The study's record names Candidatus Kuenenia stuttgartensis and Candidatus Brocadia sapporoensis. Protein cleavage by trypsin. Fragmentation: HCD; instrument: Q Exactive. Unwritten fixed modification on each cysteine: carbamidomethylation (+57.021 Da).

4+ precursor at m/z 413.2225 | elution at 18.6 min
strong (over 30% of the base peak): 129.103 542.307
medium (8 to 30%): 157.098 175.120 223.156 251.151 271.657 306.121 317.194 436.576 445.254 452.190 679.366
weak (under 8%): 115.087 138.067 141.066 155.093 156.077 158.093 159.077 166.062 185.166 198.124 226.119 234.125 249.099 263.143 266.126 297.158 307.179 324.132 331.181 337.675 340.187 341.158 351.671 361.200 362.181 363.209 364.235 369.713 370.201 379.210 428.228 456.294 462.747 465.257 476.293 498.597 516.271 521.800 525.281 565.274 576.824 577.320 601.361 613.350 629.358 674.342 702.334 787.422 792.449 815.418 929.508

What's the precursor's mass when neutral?
With 1.00728 as the proton mass, (m/z − 1.00728) × 4 = 1648.861 Da.

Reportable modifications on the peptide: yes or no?
None.

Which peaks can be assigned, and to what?
175.120 [y1]; 317.194 [y3]; 445.254 [y4]; 542.307 [y5]; 271.657 [y5 2+]; 679.366 [y6]; 340.187 [y6 2+]; 792.449 [y7]; 929.508 [y8]; 465.257 [y8 2+]; 521.800 [y9 2+]; 436.576 [y11 3+]; 498.597 [y13 3+]; 157.098 [b2]; 158.093 [y1-NH3]; 428.228 [y4-NH3]; 525.281 [y5-NH3]; 263.143 [y5-NH3 2+]; 577.320 [y10-NH3 2+]; 129.103 [a2]; 198.124 [int. PQ-CO]; 223.156 [int. IH-CO]; 226.119 [int. PQ]; 251.151 [int. IH]; 266.126 [int. HQ]; 297.158 [int. PQA]; 306.121 [int. GEH-H2O]; 324.132 [int. GEH]; 364.235 [int. IHI]; 379.210 [int. HQI]; 452.190 [int. GEHQ]; 516.271 [int. HQIH]

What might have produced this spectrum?
GVGEHQIHIHPQAAR
How sure: 99%
Close rivals: n/a